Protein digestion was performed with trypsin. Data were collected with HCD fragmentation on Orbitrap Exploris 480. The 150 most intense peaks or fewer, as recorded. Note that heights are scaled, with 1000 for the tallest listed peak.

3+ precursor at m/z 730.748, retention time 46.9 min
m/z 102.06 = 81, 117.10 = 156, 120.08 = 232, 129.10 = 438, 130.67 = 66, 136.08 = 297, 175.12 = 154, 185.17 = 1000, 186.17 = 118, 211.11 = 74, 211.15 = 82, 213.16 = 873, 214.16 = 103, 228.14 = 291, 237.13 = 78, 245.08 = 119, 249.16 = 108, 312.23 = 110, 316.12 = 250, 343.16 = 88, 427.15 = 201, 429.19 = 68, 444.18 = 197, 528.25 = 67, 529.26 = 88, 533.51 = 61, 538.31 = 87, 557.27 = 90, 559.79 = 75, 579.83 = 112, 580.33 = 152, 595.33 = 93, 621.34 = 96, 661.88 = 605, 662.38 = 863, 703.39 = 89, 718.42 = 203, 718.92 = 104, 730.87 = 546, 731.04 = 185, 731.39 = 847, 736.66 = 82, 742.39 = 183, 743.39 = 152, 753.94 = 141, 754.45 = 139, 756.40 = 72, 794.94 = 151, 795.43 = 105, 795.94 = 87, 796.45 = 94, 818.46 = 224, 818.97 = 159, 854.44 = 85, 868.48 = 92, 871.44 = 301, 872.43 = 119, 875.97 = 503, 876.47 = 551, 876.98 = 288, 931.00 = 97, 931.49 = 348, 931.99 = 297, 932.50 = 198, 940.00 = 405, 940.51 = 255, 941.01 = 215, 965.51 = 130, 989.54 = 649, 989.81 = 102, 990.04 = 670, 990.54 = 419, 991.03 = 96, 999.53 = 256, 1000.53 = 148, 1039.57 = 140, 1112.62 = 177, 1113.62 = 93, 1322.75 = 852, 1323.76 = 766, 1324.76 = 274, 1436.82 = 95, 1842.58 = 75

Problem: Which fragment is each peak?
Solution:
102.06  immonium E
120.08  immonium F
136.08  immonium Y
175.12  y1
185.17  a2
186.17  a2+i
211.15  internal LP
213.16  b2
214.16  b2+i
228.14  internal VQ
245.08  internal DE
312.23  b3
316.12  internal DEA
343.16  internal VQD
595.33  y5
661.88  y11²⁺
662.38  y11²⁺+i
718.42  y12²⁺
718.92  y12²⁺+i
742.39  y6
743.39  y6+i
753.94  y13²⁺
754.45  y13²⁺+i
818.46  y14²⁺
818.97  y14²⁺+i
868.48  b8
871.44  y7
872.43  y7+i
875.97  y15²⁺
876.47  y15²⁺+i
876.98  y15²⁺+2i
931.00  y16-H2O²⁺
931.49  y16-NH3²⁺
931.99  y16-NH3²⁺+i
932.50  y16-NH3²⁺+2i
940.00  y16²⁺
940.51  y16²⁺+i
941.01  y16²⁺+2i
989.54  y17²⁺
990.04  y17²⁺+i
990.54  y17²⁺+2i
999.53  y8
1000.53  y8+i
1112.62  y9
1113.62  y9+i
1322.75  y11

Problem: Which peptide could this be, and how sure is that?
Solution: IVVQDEALPLLKEFGISYR, probability 99%